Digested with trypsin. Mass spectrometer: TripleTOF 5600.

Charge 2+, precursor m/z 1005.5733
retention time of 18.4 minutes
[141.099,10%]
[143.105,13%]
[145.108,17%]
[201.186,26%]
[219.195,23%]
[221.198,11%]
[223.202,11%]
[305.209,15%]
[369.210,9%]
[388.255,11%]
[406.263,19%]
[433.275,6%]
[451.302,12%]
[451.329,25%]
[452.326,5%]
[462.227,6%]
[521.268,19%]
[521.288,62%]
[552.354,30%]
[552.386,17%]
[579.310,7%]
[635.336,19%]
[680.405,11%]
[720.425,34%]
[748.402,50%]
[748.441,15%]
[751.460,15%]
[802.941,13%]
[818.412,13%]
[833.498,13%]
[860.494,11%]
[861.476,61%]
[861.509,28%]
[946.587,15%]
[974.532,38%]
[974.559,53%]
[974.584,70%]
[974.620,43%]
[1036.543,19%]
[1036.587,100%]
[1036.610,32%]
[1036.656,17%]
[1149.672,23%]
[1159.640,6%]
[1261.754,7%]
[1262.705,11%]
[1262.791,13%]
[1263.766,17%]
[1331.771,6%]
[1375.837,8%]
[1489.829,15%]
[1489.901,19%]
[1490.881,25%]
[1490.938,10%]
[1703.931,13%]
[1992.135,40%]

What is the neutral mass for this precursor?
The neutral mass is 2009.132 Da, from (m/z − 1.00728) × 2.

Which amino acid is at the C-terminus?
Lysine, written K.

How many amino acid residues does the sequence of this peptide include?
It contains 14 residues.

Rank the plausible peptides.
[+304.2054]-TDGGILLPSTAQTK[+304.2054]
Posterior probability: 0.99

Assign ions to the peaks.
751.460,y4
1036.587,y7
1149.672,y8
1375.837,y10
1489.901,y12
406.263,b1
521.288,b2
635.336,b4
748.402,b5
861.509,b6
974.584,b7
720.425,a5
946.587,a7

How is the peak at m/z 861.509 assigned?
You are looking at b6 at m/z 861.509, which corresponds to the first 6 residues (TDGGIL), charge 1+.